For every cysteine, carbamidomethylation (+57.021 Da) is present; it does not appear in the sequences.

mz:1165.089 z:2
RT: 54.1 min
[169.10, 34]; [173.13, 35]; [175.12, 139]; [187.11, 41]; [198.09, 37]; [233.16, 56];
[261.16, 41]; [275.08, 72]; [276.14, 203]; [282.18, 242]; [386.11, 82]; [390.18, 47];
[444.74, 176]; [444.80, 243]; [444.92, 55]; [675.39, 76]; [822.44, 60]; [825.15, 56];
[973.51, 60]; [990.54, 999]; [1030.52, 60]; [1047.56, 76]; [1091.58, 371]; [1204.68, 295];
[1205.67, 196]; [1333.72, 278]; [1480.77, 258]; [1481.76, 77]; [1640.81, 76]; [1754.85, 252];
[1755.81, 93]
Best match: VSLFQNCFELTPAFSQLTAR
How sure: near certain
Alternative assignments: n/a
Mods: only the fixed ones; Cleavages seen: 11 of 19; From protein: RNA helicase aquarius (AQR, O60306); Location: 1307-1326; Taxon: Homo sapiens; Observed mass: 2328.163 Da; Order not shown by the fragments: V1-S2, L3-Q5, P12-A13, S15-A19
Peak assignments: {"b2-H2O": 169.10, "y1": 175.12, "b2": 187.11, "internal LF-CO": 233.16, "internal LF": 261.16, "internal NC": 275.08, "internal FQ": 276.14, "b3-H2O": 282.18, "internal FQN": 390.18, "y6": 675.39, "y7": 822.44, "y9-NH3": 973.51, "y9": 990.54, "y10": 1091.58, "y11": 1204.68, "y12": 1333.72, "y13": 1480.77, "y14": 1640.81, "y15": 1754.85}

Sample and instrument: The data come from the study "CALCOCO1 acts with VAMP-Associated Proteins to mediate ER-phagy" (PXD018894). The sample derives from Homo sapiens. Recorded for this sample: strain: Flp-In T-REx HEK293; material: cell lysate; genotype: stable expression of EGFP-CALCOCO1; treatment: bait: EGFP-CALCOCO1; extract: GFP immunoprecipitate. Proteins were cut into peptides with trypsin. Instrument: Q Exactive; fragmentation: HCD.